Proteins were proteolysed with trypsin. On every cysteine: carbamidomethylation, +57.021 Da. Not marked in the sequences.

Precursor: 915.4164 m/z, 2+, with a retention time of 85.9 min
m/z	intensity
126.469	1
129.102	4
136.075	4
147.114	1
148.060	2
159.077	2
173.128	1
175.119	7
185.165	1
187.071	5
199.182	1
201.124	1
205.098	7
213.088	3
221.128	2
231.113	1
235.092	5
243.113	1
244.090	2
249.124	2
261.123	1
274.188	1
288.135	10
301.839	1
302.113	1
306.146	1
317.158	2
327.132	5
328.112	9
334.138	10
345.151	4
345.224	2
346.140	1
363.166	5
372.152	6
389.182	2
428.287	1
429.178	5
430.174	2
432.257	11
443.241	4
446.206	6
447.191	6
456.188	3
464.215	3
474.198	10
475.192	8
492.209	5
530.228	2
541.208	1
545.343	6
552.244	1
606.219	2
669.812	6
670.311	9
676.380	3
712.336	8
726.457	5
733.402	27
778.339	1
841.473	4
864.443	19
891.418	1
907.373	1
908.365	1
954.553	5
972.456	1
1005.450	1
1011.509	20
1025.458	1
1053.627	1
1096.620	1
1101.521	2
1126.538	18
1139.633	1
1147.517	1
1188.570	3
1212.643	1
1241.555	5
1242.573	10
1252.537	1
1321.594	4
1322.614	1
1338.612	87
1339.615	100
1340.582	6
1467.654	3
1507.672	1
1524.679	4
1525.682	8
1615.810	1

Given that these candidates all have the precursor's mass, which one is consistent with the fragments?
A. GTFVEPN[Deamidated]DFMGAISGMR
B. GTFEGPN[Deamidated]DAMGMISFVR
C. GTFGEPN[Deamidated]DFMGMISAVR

C

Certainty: 99%
Peak identities: 1339.615 = y12 iso1; 1338.612 = y12; 733.402 = y7; 1011.509 = y9; 864.443 = y8; 1126.538 = y10; 432.257 = y4; 288.135 = b3-18; 334.138 = int. FGE; 474.198 = b5-18; 328.112 = int. PN[Deamidated]D; 175.119 = y1; 205.098 = int. FG; 545.343 = y5; 669.812 = y12^2+; 187.071 = int. GE; 492.209 = b5; 363.166 = b4; 1241.555 = y11; 1321.594 = y12-17; 1524.679 = y14; 676.380 = y6; 464.215 = a5; 1467.654 = y13; 213.088 = int. PN[Deamidated]; 389.182 = int. GMIS; 249.124 = int. TF; 221.128 = int. TF-28; 345.224 = y3; 159.077 = b2; 606.219 = int. PN[Deamidated]DFM; 306.146 = b3; 201.124 = int. IS; 173.128 = int. IS-28; 231.113 = int. TF-18; 274.188 = y2